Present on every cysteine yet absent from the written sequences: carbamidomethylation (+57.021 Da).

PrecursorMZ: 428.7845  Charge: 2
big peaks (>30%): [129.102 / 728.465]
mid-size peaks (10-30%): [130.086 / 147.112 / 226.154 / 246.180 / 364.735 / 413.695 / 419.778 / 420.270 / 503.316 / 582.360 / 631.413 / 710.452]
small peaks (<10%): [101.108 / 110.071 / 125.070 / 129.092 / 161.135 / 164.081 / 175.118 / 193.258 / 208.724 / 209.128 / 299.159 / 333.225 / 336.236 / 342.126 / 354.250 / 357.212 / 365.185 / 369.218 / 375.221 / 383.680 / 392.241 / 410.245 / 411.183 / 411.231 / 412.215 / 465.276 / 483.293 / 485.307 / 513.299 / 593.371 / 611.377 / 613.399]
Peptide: KPKKEVK, 0.99
Error: +0.3 ppm; Matched intensity: 80%; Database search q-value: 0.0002; Taxon: Homo sapiens; Order not fixed by the main ion series: none
Matched peaks: [(147.112, "y1"), (246.180, "y2"), (375.221, "y3"), (503.316, "y4"), (631.413, "y5"), (728.465, "y6"), (364.735, "y6^2"), (226.154, "b2"), (354.250, "b3"), (710.452, "b6"), (129.102, "y1-H2O"), (130.086, "y1-NH3"), (357.212, "y3-H2O"), (485.307, "y4-H2O"), (613.399, "y5-H2O"), (209.128, "b2-NH3"), (336.236, "b3-H2O"), (593.371, "b5-H2O"), (101.108, "a1"), (419.778, "p-H2O^2"), (420.270, "p-NH3^2"), (483.293, "int PKKE"), (582.360, "int PKKEV")]

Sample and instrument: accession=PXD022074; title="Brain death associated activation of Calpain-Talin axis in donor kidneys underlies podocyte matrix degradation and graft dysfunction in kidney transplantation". Sample source (organism): Homo sapiens. Recorded for this sample: run type: fraction series; material: kidney cortex biopsy, pooled; fraction: gel slice 16. Digested with trypsin. Instrument: Q Exactive HF.